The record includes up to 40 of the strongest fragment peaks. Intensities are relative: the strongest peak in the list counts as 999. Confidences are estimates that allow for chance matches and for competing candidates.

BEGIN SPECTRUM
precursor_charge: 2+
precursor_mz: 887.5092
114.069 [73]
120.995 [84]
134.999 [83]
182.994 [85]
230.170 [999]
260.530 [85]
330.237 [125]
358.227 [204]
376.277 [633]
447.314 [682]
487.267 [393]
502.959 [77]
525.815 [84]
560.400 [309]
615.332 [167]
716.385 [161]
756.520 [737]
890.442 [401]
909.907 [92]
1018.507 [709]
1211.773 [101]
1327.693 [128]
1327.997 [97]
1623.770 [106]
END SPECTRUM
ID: [TMT6plex]-QEQTSSQPVIAK[TMT6plex]
How sure: very high
Modifications: a TMT 6/10/11-plex tag on the N-terminus and a TMT 6/10/11-plex tag on K12 | Share of listed intensity explained: 85% | Bond coverage: 9 of 11 | Protein: Mitogen-activated protein kinase kinase kinase 4 (MAP3K4, Q9Y6R4) | Position in protein: 974-985 | Organism: Homo sapiens | Measured neutral mass: 1773.004 Da | Peptide ends: one end was not made by the enzyme | Order not fixed by the main ion series: P8-V9
Ions assigned: cleaved tag 230.170, a1 330.237, b1 358.227, y1 376.277, y2 447.314, b2 487.267, y3 560.400, b3 615.332, b4 716.385, y5 756.520, b6 890.442, b7 1018.507, b10 1327.693

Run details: Taxonomy: Homo sapiens. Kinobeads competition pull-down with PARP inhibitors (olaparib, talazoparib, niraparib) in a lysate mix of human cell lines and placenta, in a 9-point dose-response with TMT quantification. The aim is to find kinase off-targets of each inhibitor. Proteins were proteolysed with trypsin.